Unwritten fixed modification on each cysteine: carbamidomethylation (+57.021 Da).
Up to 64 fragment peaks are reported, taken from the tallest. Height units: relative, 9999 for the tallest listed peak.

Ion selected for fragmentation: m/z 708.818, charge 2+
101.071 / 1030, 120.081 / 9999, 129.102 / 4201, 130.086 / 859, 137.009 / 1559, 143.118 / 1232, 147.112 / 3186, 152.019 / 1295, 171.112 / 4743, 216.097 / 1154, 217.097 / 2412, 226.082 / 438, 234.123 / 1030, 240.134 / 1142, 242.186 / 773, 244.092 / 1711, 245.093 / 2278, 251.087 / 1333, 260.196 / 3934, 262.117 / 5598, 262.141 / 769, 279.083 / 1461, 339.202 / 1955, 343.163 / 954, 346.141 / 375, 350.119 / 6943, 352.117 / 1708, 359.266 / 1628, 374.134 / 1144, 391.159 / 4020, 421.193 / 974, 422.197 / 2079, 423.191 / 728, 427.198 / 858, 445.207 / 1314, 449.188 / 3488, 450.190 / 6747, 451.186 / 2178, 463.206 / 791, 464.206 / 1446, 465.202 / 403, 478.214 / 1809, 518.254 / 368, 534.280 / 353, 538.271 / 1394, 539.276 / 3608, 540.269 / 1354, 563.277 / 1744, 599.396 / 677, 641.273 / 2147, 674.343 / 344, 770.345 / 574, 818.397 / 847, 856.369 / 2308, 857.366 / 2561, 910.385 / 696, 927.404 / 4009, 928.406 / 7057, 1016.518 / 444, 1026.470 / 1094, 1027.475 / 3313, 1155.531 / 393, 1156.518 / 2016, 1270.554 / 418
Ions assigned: 147.112 [y1 +K], 262.141 [y2 +D], 478.214 [y4 +SE], 641.273 [y5 +Y], 856.369 [y7 +SQ], 927.404 [y8 +A], 464.206 [y8^2], 1155.531 [y10 +EV], 262.117 [b2 +FN], 391.159 [b3 +E], 1026.470 [b9], 129.102 [y1-18], 130.086 [y1-17], 910.385 [y8-17], 245.093 [b2-17], 374.134 [b3-17], 234.123 [a2], 343.163 [internal-NEV], 101.071 [immonium Q], 120.081 [immonium F]
Best candidate: FNEVASQYSEDK [0.99]
Modified residues: none
Chemical formula: C61H89N15O24
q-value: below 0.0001
Observed mass: 1415.621 Da
Stretches of unproven order: F1-N2, S6-Q7

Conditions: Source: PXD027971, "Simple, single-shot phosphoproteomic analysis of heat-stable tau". Species in the dataset: Macaca mulatta and Rattus norvegicus. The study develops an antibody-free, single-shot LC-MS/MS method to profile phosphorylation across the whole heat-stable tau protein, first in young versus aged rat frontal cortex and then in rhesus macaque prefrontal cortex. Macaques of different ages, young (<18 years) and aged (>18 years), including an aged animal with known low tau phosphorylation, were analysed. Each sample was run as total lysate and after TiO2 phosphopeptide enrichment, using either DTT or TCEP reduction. Conditions of this sample: material: dorsolateral prefrontal cortex; time: 25.3 years of age; age group: aged; extract: heat-stable fraction, total lysate (unenriched). Digest: trypsin. The mass spectrometer used for acquisition was Q Exactive.